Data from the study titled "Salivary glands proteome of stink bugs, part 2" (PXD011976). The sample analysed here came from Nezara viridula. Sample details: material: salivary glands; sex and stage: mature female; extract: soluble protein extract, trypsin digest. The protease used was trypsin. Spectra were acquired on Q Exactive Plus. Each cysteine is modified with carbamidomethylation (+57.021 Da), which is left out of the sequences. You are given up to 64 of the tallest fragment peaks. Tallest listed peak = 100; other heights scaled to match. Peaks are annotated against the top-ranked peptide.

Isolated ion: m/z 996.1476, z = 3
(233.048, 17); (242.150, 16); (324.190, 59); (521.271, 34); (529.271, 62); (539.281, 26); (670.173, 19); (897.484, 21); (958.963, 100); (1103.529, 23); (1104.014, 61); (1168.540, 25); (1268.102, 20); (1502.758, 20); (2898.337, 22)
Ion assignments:
529.271	y4
1502.758	y13
958.963	y16++ +PMW
1103.529	y19++ +SSD
1268.102	y22++ +SLE
324.190	b3 +[Gln->pyro-Glu]-QVL
539.281	b5 +QS
521.271	b5-H2O
242.150	internal LQ
Putative peptide: [Gln->pyro-Glu]-QVLQSLESSDPMWYSALTSHLTPEQR (good, 90%)
Modified residues: cyclisation to pyroglutamate on the N-terminus
Elemental formula: C131H200N34O44S
Calculated mass: 2985.4178 Da
Precursor mass error: +1.0 ppm
Explained intensity: 69%
Backbone bonds with an ion: 7 of 25
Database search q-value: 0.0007
Protein match: Importin N-terminal domain-containing protein (NEZAVI_LOCUS779, A0A9P0E1T0)
Location: 981-1006
Precursor neutral mass: 2985.421 Da
Residues whose order the peaks leave open: Q1-L3, L6-E7, S8-D10, P11-W13, Y14-T22, P23-R26